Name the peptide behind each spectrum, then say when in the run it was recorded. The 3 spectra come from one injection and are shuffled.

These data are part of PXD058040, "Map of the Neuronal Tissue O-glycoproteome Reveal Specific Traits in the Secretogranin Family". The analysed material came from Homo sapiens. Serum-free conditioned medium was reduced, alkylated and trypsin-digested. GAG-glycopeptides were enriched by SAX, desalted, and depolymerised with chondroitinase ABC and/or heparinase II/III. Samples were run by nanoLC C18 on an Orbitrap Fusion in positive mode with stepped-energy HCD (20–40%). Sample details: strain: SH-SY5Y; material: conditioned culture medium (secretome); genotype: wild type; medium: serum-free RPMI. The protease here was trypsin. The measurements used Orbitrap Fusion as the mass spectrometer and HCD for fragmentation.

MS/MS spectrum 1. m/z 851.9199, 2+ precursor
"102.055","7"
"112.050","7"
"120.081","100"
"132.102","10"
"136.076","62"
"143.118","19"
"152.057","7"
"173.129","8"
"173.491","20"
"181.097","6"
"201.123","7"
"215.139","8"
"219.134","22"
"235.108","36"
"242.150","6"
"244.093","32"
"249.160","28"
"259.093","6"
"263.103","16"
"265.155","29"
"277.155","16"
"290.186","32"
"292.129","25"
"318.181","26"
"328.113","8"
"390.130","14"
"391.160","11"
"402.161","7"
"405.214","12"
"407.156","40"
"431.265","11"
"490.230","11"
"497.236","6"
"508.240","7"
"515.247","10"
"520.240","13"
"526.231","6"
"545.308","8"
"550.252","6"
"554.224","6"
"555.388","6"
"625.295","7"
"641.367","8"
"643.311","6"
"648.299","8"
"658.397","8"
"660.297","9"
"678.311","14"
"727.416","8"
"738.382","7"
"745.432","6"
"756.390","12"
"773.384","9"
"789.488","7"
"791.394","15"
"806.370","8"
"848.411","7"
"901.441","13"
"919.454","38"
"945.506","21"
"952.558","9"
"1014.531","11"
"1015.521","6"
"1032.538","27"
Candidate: YITGDQLGALYQDFV - 0.99
Fragment annotation:
"102.055","7" [?]
"112.050","7" [?]
"120.081","100" [F immonium]
"132.102","10" [?]
"136.076","62" [Y immonium]
"143.118","19" [?]
"152.057","7" [?]
"173.129","8" [?]
"173.491","20" [?]
"181.097","6" [?]
"201.123","7" [?]
"215.139","8" [internal-IT]
"219.134","22" [?]
"235.108","36" [internal-DF-CO]
"242.150","6" [internal-QL]
"244.093","32" [internal-DQ]
"249.160","28" [a_2+]
"259.093","6" [?]
"263.103","16" [internal-DF]
"265.155","29" [y_2+]
"277.155","16" [b_2+]
"290.186","32" [?]
"292.129","25" [internal-YQ]
"318.181","26" [?]
"328.113","8" [?]
"390.130","14" [?]
"391.160","11" [internal-QDF]
"402.161","7" [internal-TGDQ]
"405.214","12" [internal-LYQ]
"407.156","40" [internal-YQD]
"431.265","11" [?]
"490.230","11" [y_4-H2O+]
"497.236","6" [?]
"508.240","7" [y_4+]
"515.247","10" [?]
"520.240","13" [internal-LYQD]
"526.231","6" [?]
"545.308","8" [?]
"550.252","6" [b_5+]
"554.224","6" [internal-YQDF]
"555.388","6" [?]
"625.295","7" [?]
"641.367","8" [?]
"643.311","6" [?]
"648.299","8" [?]
"658.397","8" [?]
"660.297","9" [b_6-H2O+]
"678.311","14" [b_6+]
"727.416","8" [?]
"738.382","7" [?]
"745.432","6" [?]
"756.390","12" [?]
"773.384","9" [b_7-H2O+]
"789.488","7" [?]
"791.394","15" [b_7+]
"806.370","8" [?]
"848.411","7" [b_8+]
"901.441","13" [b_9-H2O+]
"919.454","38" [b_9+]
"945.506","21" [?]
"952.558","9" [?]
"1014.531","11" [b_10-H2O+]
"1015.521","6" [b_10-NH3+]
"1032.538","27" [b_10+]
tR = 54.2 min

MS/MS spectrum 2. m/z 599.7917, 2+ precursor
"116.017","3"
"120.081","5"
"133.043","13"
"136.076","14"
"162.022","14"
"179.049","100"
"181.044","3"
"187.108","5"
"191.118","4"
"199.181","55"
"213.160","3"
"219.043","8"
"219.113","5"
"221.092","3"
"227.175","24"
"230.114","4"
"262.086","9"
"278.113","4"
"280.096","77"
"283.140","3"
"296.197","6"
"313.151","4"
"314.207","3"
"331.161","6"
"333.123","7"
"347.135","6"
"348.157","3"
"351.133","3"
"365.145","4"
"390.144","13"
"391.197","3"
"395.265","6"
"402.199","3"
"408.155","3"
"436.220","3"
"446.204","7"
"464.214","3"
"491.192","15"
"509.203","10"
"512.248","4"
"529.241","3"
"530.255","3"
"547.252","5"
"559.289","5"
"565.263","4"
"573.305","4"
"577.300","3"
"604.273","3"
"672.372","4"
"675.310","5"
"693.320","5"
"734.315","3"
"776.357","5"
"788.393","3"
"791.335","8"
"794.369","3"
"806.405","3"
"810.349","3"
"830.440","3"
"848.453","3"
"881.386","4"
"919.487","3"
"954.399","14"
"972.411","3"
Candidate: IIYGGSVTGATC(+57.02) - 0.99
Fragment annotation:
"116.017","3" [?]
"120.081","5" [?]
"133.043","13" [C(cam) immonium]
"136.076","14" [Y immonium]
"162.022","14" [?]
"179.049","100" [y_1+]
"181.044","3" [?]
"187.108","5" [internal-SV]
"191.118","4" [?]
"199.181","55" [a_2+]
"213.160","3" [?]
"219.043","8" [?]
"219.113","5" [?]
"221.092","3" [internal-YG]
"227.175","24" [b_2+]
"230.114","4" [internal-TGA]
"262.086","9" [y_2-H2O+]
"278.113","4" [internal-YGG]
"280.096","77" [y_2+]
"283.140","3" [?]
"296.197","6" [?]
"313.151","4" [?]
"314.207","3" [?]
"331.161","6" [internal-TGAT]
"333.123","7" [y_3-H2O+]
"347.135","6" [?]
"348.157","3" [?]
"351.133","3" [y_3+]
"365.145","4" [internal-YGGS]
"390.144","13" [y_4-H2O+]
"391.197","3" [internal-IYGG]
"395.265","6" [?]
"402.199","3" [?]
"408.155","3" [y_4+]
"436.220","3" [?]
"446.204","7" [?]
"464.214","3" [?]
"491.192","15" [y_5-H2O+]
"509.203","10" [y_5+]
"512.248","4" [?]
"529.241","3" [?]
"530.255","3" [?]
"547.252","5" [?]
"559.289","5" [?]
"565.263","4" [?]
"573.305","4" [b_6-H2O+]
"577.300","3" [?]
"604.273","3" [?]
"672.372","4" [b_7-H2O+]
"675.310","5" [?]
"693.320","5" [?]
"734.315","3" [y_8-H2O+]
"776.357","5" [?]
"788.393","3" [?]
"791.335","8" [y_9-H2O+]
"794.369","3" [?]
"806.405","3" [?]
"810.349","3" [?]
"830.440","3" [b_9-H2O+]
"848.453","3" [b_9+]
"881.386","4" [?]
"919.487","3" [b_10+]
"954.399","14" [y_10-H2O+]
"972.411","3" [y_10+]
tR = 27.4 min

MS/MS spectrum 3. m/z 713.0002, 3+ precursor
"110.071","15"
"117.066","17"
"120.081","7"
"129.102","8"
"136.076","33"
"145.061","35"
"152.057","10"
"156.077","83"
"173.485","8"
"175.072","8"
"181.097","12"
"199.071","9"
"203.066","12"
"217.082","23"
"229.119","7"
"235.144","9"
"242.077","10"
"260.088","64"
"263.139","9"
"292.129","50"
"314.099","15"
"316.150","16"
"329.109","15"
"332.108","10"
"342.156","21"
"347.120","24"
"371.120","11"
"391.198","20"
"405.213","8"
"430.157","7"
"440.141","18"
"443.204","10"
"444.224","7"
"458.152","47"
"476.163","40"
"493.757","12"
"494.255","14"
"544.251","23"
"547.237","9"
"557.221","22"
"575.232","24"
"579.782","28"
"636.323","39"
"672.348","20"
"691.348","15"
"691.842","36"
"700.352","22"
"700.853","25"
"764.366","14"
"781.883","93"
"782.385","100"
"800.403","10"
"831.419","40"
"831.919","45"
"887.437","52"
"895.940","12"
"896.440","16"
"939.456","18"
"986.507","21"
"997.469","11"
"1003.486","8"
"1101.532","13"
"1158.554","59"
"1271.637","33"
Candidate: SGDSEVYQLGDVSQKTTWH - 0.99
Fragment annotation:
"110.071","15" [H immonium]
"117.066","17" [a_2+]
"120.081","7" [?]
"129.102","8" [?]
"136.076","33" [Y immonium]
"145.061","35" [b_2+]
"152.057","10" [?]
"156.077","83" [y_1+]
"173.485","8" [?]
"175.072","8" [internal-DS-CO]
"181.097","12" [?]
"199.071","9" [internal-SE-H2O]
"203.066","12" [internal-DS]
"217.082","23" [internal-SE]
"229.119","7" [internal-EV]
"235.144","9" [internal-VY-CO]
"242.077","10" [b_3-H2O+]
"260.088","64" [b_3+]
"263.139","9" [internal-VY]
"292.129","50" [internal-YQ]
"314.099","15" [internal-DSE-H2O]
"316.150","16" [internal-SEV]
"329.109","15" [b_4-H2O+]
"332.108","10" [internal-DSE]
"342.156","21" [y_2+]
"347.120","24" [b_4+]
"371.120","11" [?]
"391.198","20" [internal-VYQ]
"405.213","8" [internal-YQL]
"430.157","7" [?]
"440.141","18" [?]
"443.204","10" [y_3+]
"444.224","7" [y_7++]
"458.152","47" [b_5-H2O+]
"476.163","40" [b_5+]
"493.757","12" [y_8++]
"494.255","14" [y_8++ isotope]
"544.251","23" [y_4+]
"547.237","9" [a_6+]
"557.221","22" [b_6-H2O+]
"575.232","24" [b_6+]
"579.782","28" [y_10++]
"636.323","39" [y_11++]
"672.348","20" [y_5+]
"691.348","15" [y_12-H2O++]
"691.842","36" [y_12-NH3++]
"700.352","22" [y_12++]
"700.853","25" [y_12++ isotope]
"764.366","14" [?]
"781.883","93" [y_13++]
"782.385","100" [y_13++ isotope]
"800.403","10" [y_6+]
"831.419","40" [y_14++]
"831.919","45" [y_14++ isotope]
"887.437","52" [y_7+]
"895.940","12" [y_15++]
"896.440","16" [y_15++ isotope]
"939.456","18" [y_16++]
"986.507","21" [y_8+]
"997.469","11" [?]
"1003.486","8" [?]
"1101.532","13" [y_9+]
"1158.554","59" [y_10+]
"1271.637","33" [y_11+]
tR = 30.2 min